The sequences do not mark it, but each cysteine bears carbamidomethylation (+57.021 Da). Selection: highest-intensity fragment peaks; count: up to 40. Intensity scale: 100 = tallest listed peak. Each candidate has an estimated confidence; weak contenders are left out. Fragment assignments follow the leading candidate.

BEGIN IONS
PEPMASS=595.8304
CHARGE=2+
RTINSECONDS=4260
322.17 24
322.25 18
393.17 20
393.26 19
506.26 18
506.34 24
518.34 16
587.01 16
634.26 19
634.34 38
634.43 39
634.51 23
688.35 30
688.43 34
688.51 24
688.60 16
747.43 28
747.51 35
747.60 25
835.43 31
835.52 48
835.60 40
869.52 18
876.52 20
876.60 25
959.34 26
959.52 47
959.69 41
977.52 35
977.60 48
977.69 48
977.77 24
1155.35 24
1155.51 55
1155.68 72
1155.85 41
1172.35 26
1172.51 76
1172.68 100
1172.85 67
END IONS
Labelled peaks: 322.17 = y_2 +FR | 393.17 = y_3 +A | 506.34 = y_4 +L | 634.43 = y_5 +Q | 747.51 = y_6 +L | 876.60 = y_7 +E | 977.60 = y_8 +T | 869.52 = b_8 | 587.01 = precursor-H2O(2+)
Top candidate: VNTELQLAFR [strong]
Chemical formula: C53H87N15O16
Explained intensity: 18%
Backbone bonds with an ion: 7 of 9
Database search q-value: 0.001
Source protein: Fructose-1,6-bisphosphate aldolase, class II (fba, A0AAE2JTJ6)
Protein positions: 237-246
Measured neutral mass: 1189.646 Da
Specificity: one end was not made by the enzyme
Order taken from the database: V1-N2, F9-R10

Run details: The study covers Mycoplasmoides genitalium G37 and Mycoplasma mycoides subsp. capri str. GM12. Sample conditions: strain: JCVI-Syn3A; material: membrane-enriched cell fraction; genotype: synthetic minimal genome; medium: SP4 medium with 3 mg/mL maltose; time: stationary phase; extract: trypsin/Lys-C digest, C18 cleanup. Enzyme used for proteolysis: trypsin. The instrument was LTQ Orbitrap Velos Pro. Expect fragment mass errors of up to 0.5 m/z.